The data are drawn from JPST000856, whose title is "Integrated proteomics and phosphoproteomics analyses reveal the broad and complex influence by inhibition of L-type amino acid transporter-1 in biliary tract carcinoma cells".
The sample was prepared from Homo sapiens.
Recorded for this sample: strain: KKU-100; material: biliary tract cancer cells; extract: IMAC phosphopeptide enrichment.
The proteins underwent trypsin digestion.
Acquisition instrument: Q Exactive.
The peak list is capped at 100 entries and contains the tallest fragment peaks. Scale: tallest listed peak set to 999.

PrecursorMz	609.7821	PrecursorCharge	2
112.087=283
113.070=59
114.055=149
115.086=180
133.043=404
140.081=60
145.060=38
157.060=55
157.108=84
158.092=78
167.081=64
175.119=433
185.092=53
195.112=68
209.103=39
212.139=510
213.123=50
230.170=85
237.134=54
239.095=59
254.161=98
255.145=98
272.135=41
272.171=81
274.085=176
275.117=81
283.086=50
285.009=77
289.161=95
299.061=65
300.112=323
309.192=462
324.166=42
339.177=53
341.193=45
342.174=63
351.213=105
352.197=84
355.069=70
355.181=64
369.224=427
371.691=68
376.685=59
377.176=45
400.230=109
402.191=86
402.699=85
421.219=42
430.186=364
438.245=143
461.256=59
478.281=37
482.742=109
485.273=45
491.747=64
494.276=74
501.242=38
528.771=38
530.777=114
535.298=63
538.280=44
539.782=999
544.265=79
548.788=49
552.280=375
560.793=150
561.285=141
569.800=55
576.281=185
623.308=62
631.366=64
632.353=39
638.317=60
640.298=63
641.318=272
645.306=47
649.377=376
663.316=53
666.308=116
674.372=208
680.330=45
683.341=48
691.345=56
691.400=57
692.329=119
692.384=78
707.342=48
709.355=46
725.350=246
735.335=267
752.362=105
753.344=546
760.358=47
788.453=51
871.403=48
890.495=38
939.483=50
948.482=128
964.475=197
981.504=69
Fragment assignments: 175.119 = y1 +R, 272.171 = y2 +P, 369.224 = y3 +P, 692.329 = y5 +RS[Phospho], 114.055 = b1 +[Acetyl]-A, 274.085 = b2 +C[Carbamidomethyl], 430.186 = b3 +R, 683.341 = b5 +PR, 342.174 = b5++, 157.108 = y1-H2O, 158.092 = y1-NH3, 254.161 = y2-H2O, 255.145 = y2-NH3, 351.213 = y3-H2O, 352.197 = y3-NH3, 438.245 = y4-H3PO4, 691.400 = y6-H3PO4, 666.308 = b5-NH3, 752.362 = b6-H3PO4, 376.685 = b6-H3PO4++, 402.191 = a3, 560.793 = prec-H3PO4++, 112.087 = immonium R-NH3, 133.043 = immonium C(cam)
Peptide candidates:
1) [Acetyl]-AC[Carbamidomethyl]RPRS[Phospho]PPR (prob. 99%)
Elemental formula: C46H80N19O16PS | Theoretical neutral mass: 1217.5489 Da | Error: +0.6 ppm | Share of listed intensity explained: 30% | Bonds covered: 8 of 8 | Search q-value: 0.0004 | Taxon: Homo sapiens | Stretches of unproven order: none